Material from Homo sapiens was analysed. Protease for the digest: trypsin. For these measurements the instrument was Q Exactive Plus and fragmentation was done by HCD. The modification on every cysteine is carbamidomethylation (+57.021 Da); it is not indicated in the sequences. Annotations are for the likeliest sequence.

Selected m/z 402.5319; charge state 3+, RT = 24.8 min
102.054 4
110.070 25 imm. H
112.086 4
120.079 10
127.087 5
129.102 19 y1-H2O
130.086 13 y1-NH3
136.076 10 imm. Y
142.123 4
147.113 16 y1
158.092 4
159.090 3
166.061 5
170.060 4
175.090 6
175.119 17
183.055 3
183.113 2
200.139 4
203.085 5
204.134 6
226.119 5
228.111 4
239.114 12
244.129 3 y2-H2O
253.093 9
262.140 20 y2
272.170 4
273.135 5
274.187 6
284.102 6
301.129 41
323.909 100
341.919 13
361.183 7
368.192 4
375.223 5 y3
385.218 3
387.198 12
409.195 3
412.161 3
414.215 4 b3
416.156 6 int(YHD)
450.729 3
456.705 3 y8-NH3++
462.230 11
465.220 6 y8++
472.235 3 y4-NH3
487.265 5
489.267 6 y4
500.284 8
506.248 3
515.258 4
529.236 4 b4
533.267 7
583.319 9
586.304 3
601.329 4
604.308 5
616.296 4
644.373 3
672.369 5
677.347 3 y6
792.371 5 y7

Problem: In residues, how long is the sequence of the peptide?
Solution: Residues: 10.

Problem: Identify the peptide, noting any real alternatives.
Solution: LYHDSTNIDK
Confidence: 0.99
Apparently also in the isolation window: RTELTAATGER, 3+, precursor 402.21. Ions: y1 175.119, y3 361.183, b3 387.198, y4 462.230, b4 500.284, y5 533.267, b5 601.329, y6 604.308, b6 672.369